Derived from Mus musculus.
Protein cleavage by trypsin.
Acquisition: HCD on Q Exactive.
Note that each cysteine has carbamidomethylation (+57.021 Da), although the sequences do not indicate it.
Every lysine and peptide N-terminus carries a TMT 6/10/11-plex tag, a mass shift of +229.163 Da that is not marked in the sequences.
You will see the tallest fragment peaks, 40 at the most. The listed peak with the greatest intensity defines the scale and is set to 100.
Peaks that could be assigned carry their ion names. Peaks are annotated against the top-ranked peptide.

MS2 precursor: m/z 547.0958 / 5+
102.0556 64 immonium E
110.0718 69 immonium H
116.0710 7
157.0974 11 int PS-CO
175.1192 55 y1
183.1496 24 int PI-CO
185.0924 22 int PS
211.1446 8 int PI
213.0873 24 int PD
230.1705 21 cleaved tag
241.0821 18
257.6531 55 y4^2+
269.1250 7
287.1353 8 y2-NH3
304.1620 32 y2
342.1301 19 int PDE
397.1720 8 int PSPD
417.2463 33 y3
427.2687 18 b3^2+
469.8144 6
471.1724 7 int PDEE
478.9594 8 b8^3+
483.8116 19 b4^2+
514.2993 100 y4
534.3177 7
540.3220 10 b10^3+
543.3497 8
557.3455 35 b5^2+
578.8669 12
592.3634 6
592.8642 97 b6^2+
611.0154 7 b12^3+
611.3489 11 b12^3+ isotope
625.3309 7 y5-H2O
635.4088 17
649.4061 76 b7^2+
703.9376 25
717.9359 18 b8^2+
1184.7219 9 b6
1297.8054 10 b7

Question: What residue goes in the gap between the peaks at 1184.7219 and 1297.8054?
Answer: The observed gap, 113.0835, agrees with the residue mass of leucine or isoleucine (L/I), 113.0841.

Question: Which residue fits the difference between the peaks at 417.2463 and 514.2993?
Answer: Here the gap is 97.0530, a match for proline (P) with its residue mass of 97.0528.

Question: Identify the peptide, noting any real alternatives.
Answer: HKELFALHPSPDEEEPIER (99%)

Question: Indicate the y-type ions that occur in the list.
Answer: y1, y2, y3 and y4.

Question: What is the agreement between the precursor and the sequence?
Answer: By calculation the m/z is 547.0949, which means an error of +1.6 ppm.

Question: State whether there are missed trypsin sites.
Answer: 1, located after K2.

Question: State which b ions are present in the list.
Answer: b3, b4, b5, b6, b7, b8, b10 and b12.